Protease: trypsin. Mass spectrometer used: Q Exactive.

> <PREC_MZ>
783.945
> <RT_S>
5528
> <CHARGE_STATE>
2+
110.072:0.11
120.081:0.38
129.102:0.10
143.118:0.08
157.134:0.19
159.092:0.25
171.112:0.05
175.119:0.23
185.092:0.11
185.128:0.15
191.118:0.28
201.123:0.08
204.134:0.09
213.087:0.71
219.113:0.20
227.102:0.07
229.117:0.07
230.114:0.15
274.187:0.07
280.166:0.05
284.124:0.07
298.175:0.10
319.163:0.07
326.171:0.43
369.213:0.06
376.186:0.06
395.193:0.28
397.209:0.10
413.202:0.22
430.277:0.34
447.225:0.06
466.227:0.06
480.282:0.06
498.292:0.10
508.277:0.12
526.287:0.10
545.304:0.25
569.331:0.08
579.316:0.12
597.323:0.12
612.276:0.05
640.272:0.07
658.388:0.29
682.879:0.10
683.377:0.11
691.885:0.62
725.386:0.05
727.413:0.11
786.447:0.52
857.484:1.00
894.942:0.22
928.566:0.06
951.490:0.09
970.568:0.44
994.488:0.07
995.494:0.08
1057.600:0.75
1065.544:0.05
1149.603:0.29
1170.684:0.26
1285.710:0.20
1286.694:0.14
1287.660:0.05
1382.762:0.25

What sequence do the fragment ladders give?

At charge 2+, a precursor m/z of 783.945 gives a neutral mass of 1565.875 Da.

The y series goes from the C-terminus, and its starting value is water plus a proton (19.018):
y1 175.119: +156.101 = R
y2 274.187: +99.068 = V
y(n) 430.277: +156.090 = a mass that would fit R, or G + V
y(n) 545.304: +115.027 = D
y(n) 658.388: +113.084 = L/I
y(n) 786.447: +128.059 = Q
y(n) 857.484: +71.037 = A
y(n) 970.568: +113.084 = L/I
y(n) 1057.600: +87.032 = S
y(n) 1170.684: +113.084 = L/I
y(n) 1285.710: +115.026 = D
y(n) 1382.762: +97.052 = P
From the last y ion to the intact peptide (MH+): 184.12 = a mass that would fit A + L/I

b ions, from the N-terminus, starting at a proton (1.007):
b2 185.128: +184.121 = a mass that would fit A + L/I
b4 397.209: +212.081 = a mass that would fit D + P
b6 597.323: +200.114 = a mass that would fit L/I + S, or T + V

Reading, N- to C-terminus: (184.121 Da)PDLSLAQLD(156.090 Da)VR (unresolved stretches are given as masses). Leu and Ile weigh the same, so both are written L.

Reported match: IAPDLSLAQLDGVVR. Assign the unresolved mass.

IA weighs 184.121, for the gap of 184.121.
GV weighs 156.090, for the gap of 156.090.
Peptide mass: 1565.878 Da (calculated).

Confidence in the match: near certain
Fragment annotation:
| m/z | ion |
|---|---|
| 857.48 | y8 |
| 1057.60 | y10 |
| 213.09 | internal PD |
| 691.89 | y13++ |
| 786.45 | y7 |
| 970.57 | y9 |
| 326.17 | internal PDL |
| 430.28 | y4 |
| 658.39 | y6 |
| 1170.68 | y11 |
| 545.30 | y5 |
| 1382.76 | y13 |
| 175.12 | y1 |
| 413.20 | internal PDLS |
| 1285.71 | y12 |
| 157.13 | a2 |
| 185.13 | b2 |
| 597.32 | b6 |
| 579.32 | b6-H2O |
| 185.09 | internal PD-CO |
| 683.38 | y13-NH3++ |
| 526.29 | internal PDLSL |
| 397.21 | b4 |
| 682.88 | y13-H2O++ |
| 201.12 | internal LS |
| 569.33 | a6 |
| 274.19 | y2 |
| 229.12 | internal DL |
| 284.12 | internal APD |
| 369.21 | a4 |